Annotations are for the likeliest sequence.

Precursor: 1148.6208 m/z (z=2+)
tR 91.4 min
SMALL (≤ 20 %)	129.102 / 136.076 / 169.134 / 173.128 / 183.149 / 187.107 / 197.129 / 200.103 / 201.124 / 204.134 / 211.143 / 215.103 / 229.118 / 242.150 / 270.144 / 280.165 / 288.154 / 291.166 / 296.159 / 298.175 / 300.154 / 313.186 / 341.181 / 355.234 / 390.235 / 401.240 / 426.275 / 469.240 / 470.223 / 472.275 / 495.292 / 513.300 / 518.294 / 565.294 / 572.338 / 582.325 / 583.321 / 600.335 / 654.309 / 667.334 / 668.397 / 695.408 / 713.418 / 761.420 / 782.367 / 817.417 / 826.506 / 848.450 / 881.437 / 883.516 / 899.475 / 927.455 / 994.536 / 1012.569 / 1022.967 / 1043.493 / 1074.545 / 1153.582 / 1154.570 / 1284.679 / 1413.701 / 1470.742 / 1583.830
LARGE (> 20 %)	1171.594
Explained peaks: y2 +GK 204.134, y3 +S 291.166, y4 +V 390.235, y5 +Q 518.294, y8 +GSV 761.420, y9 +S 848.450, y11 +PE 1074.545, y12 +P 1171.594, y13 +L 1284.679, y15 +GE 1470.742, y16 +L 1583.830, b3 +SSL 288.154, b4 +I 401.240, b6 +QA 600.335, b7 +I 713.418, b8 +L 826.506, b9 +G 883.516, b10 +E 1012.569, y1-H2O 129.102, y2-NH3 187.107, y12-H2O 1153.582, y12-NH3 1154.570, b3-H2O 270.144, b6-H2O 582.325, b7-H2O 695.408, a6 572.338, SL-CO internal 173.128, LP-CO internal 183.149, QA internal 200.103, SL internal 201.124, LP internal 211.143, IQ internal 242.150, LGE internal 300.154, IQA internal 313.186, LIQ internal 355.234
Sequences that fit:
* SSLIQAILGELPPESGSVQVSGK (high, 99%)
Modified residues: none | Molecular formula: C100H170N26O35 | Error: -2.2 ppm | Explained intensity: 72% | Bond coverage: 15 of 22

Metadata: The sample was taken from Drosophila melanogaster. Digest: trypsin. Which instrument and fragmentation? Q Exactive and HCD.